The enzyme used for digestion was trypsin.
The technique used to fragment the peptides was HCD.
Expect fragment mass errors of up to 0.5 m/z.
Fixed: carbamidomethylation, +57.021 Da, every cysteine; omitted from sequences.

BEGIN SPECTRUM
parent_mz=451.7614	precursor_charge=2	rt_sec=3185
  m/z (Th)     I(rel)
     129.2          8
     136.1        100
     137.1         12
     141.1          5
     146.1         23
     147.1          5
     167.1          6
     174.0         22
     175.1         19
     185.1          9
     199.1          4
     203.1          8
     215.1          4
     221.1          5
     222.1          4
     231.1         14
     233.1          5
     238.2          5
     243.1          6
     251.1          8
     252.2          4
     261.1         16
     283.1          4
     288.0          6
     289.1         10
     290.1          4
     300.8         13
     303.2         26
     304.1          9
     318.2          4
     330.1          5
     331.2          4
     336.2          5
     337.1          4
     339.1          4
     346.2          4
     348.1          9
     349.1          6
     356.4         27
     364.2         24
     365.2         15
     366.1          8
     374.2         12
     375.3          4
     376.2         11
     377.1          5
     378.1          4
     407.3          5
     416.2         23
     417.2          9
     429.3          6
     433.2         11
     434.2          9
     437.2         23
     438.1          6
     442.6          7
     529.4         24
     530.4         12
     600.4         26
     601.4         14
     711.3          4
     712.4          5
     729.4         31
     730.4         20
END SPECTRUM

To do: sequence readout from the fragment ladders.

The precursor has m/z 451.7614 and charge 2+, which gives a neutral mass of 901.508 Da.

The y-ion series, read from the C-terminus, with a start of 19.018 (water plus a proton):
y1 175.1: +156.1 = R
y3 416.2: +241.1 = tentatively K/Q + L/I, order unknown
y4 529.4: +113.2 = L/I
y5 600.4: +71.0 = A
y6 729.4: +129.0 = E
From the last y ion to the whole peptide (MH+): 173.1 = an unassigned stretch

b series, read from the N-terminus, starting from a proton (1.007):
b? 174.0: +173.0 = an unassigned stretch
b? 374.2: +200.2 = tentatively A + E, or L/I + S, or T + V, order unknown

Result: <173.0>EAL<241.1>R, incomplete where a mass is shown. Each L may be isoleucine.

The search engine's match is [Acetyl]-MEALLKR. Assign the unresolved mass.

173.0 Da is [Acetyl]-M, whose residues add up to 173.051.
241.1 Da is LK, whose residues add up to 241.179.
Peptide mass: 901.506 Da (calculated).

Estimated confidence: confident, 99%
Fragment matches: 146.1 a1 | 174.0 b1 | 175.1 y1 | 300.8 y5++ | 303.2 y2 or b2 | 346.2 a3 | 374.2 b3 | 375.3 b3 isotope | 416.2 y3 | 529.4 y4 | 600.4 y5 | 601.4 y5 isotope | 711.3 b6-NH3 | 712.4 y6-NH3 | 729.4 y6